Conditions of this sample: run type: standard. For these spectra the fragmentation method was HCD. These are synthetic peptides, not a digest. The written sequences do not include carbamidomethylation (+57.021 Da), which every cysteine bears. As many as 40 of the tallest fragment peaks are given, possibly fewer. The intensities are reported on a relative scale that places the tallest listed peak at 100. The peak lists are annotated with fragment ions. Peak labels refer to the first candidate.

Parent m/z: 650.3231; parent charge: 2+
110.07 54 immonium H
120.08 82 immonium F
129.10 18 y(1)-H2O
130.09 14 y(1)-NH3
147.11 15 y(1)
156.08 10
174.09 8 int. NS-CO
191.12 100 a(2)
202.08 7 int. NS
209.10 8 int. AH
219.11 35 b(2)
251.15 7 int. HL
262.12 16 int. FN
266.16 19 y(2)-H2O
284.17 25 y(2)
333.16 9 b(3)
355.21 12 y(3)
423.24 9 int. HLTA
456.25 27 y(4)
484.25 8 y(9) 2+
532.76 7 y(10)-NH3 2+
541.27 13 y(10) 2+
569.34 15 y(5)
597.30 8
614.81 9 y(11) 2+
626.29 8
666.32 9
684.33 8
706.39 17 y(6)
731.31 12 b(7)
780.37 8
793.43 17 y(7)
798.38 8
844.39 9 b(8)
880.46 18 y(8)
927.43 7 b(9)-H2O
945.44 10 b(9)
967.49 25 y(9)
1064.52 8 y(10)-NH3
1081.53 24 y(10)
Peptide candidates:
#1 AFNSSSHLTAHK (0.99)
Modifications: none | Elemental formula: C56H86N18O18 | Theoretical neutral mass: 1298.6367 Da | Precursor mass error: -3.9 ppm | Observed mass: 1298.632 Da